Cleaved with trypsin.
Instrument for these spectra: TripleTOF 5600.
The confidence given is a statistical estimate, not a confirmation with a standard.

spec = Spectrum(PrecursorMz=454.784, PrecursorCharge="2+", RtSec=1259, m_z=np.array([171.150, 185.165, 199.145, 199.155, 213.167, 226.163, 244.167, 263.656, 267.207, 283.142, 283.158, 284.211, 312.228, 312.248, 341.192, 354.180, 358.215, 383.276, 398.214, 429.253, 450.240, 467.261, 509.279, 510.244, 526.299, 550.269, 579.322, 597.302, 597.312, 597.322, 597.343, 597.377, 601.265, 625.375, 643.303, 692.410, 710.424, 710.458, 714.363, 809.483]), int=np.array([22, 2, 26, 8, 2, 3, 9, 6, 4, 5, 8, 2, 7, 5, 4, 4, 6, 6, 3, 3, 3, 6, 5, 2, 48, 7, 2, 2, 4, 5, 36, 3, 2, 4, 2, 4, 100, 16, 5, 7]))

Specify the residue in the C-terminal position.
It is lysine (K).

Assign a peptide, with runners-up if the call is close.
- VVLAPANPK	high

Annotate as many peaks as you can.
171.150 a2
199.145 b2
244.167 y2
263.656 y5++
283.142 PAN internal
312.228 b3
341.192 y3-NH3
354.180 APAN internal
358.215 y3
383.276 b4
429.253 y4
509.279 y5-NH3
526.299 y5
597.343 y6
710.424 y7
809.483 y8

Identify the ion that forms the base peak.
The signal at m/z 710.424 corresponds to y7, namely the last 7 residues (LAPANPK), charge 1+.

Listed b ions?
b2, b3 and b4.